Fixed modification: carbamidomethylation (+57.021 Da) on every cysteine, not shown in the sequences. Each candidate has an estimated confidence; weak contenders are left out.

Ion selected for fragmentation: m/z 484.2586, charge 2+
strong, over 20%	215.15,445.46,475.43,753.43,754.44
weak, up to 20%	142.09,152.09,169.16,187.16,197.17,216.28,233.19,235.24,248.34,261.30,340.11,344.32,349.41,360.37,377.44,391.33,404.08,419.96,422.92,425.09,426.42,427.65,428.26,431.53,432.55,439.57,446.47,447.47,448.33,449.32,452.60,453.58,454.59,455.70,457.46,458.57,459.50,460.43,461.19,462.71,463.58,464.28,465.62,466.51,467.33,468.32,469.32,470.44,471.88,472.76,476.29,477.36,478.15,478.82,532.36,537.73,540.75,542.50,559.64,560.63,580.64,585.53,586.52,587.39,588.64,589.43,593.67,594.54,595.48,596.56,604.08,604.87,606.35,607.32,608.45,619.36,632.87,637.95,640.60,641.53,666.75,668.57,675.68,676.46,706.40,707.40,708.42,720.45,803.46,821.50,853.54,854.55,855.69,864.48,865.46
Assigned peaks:
187.16,a2
215.15,b2
344.32,b3-H2O
377.44,y6++
475.43,precursor-H2O++
477.36,y4
606.35,y5
753.43,y6
754.44,y6 iso1
854.55,y7
855.69,y7 iso1
Suggested sequence: LTFEQTTK (0.99)
Modifications: none | Chemical formula: C43H70N10O15 | Calculated monoisotopic mass: 966.5022 Da | Precursor mass error: +0.4 ppm | Matched intensity: 52% | Cleavages seen: 4 of 7 | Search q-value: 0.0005 | Measured neutral mass: 966.503 Da | Order not fixed by the main ion series: Q5-K8

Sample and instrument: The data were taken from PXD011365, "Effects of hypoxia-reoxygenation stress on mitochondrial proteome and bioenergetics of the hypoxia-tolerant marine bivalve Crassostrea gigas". Source organism: Magallana gigas. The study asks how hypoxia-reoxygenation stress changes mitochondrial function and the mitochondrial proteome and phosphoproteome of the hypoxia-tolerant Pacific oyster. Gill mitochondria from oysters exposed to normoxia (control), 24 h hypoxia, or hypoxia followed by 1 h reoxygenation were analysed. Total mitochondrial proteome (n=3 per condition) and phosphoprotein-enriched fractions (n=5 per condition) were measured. The sample: material: gill mitochondria; extract: phosphoprotein-enriched mitochondrial proteins. Digest: trypsin. Fragmentation: CID. Expect fragment mass errors of up to 0.5 m/z.